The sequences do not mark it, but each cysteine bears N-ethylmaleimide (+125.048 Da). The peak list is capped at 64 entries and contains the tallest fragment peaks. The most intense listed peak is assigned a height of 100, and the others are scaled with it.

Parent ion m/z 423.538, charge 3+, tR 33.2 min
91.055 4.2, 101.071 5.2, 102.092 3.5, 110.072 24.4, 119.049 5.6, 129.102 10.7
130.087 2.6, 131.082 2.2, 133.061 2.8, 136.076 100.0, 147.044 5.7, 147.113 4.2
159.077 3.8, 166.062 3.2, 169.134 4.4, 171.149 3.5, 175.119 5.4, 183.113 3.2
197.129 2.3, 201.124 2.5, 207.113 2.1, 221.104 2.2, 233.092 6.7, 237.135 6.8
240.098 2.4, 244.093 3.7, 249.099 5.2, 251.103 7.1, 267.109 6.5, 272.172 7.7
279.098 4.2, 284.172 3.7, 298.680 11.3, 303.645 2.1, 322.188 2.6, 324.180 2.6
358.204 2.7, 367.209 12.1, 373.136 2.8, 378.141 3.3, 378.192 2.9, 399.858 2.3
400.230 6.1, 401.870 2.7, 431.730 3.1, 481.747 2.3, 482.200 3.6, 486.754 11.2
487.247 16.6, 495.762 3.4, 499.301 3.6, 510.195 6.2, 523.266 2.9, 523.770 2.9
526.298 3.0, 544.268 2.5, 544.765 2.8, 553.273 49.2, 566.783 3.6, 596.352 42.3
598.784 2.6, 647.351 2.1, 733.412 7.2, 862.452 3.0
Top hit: YDQEHPVQPR (high, 99%)
PTMs: none
Theoretical neutral mass: 1267.5945 Da
Intensity explained: 74%
Backbone bonds with an ion: 9 of 9
Measured neutral mass: 1267.592 Da
Annotated peaks: {"imm(Q)": 101.071, "imm(H)": 110.072, "imm(Y)": 136.076, "int PV-CO": 169.134, "y1": 175.119, "int PV": 197.129, "int DQ": 244.093, "int EH-H2O": 249.099, "a2": 251.103, "int EH": 267.109, "y2": 272.172, "b2": 279.098, "y5++": 298.680, "y6++": 367.209, "int DQE": 373.136, "y3": 400.230, "y7++": 431.730, "y8-H2O++": 486.754, "y8-NH3++": 487.247, "y8++": 495.762, "y4": 499.301, "int DQEH": 510.195, "y9-H2O++": 544.268, "y9-NH3++": 544.765, "y9++": 553.273, "y5": 596.352, "y6": 733.412, "y7": 862.452}

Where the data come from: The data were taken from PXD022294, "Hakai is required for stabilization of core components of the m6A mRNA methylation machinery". The sample was taken from Drosophila melanogaster. Recorded for this sample: strain: S2R+; material: cells; genotype: control knockdown (lacZ dsRNA). Digestion of the proteins employed trypsin. MS/MS on Q Exactive Plus, fragmentation by HCD.